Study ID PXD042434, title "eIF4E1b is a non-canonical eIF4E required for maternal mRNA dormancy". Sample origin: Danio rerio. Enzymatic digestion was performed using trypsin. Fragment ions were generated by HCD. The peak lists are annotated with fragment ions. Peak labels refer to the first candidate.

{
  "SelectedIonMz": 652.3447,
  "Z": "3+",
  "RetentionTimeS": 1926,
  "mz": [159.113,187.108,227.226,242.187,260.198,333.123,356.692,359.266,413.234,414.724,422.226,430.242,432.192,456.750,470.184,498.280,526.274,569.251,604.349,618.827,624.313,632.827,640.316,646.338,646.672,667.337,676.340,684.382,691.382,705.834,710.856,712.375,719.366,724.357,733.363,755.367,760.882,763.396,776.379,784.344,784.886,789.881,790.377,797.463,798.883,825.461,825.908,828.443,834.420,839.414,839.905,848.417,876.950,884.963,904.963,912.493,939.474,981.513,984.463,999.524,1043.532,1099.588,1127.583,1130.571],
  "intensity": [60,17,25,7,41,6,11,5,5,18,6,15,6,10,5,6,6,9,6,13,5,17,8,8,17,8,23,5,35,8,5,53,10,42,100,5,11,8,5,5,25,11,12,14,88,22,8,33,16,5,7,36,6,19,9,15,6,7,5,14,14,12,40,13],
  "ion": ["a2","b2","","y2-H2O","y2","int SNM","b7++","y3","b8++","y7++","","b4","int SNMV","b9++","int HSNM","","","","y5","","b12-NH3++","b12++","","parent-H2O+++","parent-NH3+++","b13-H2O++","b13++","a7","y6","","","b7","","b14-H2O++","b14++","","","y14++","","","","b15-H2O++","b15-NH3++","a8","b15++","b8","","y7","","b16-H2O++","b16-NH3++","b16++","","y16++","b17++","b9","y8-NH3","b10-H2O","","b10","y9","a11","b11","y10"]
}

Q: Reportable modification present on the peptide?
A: No reportable modification.

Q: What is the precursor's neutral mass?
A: It is 1954.012 Da, since (m/z − 1.00728) × 3 gives that value.

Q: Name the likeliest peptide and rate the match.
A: SVSRPGQISSQHSNMVLK
Match confidence: 99%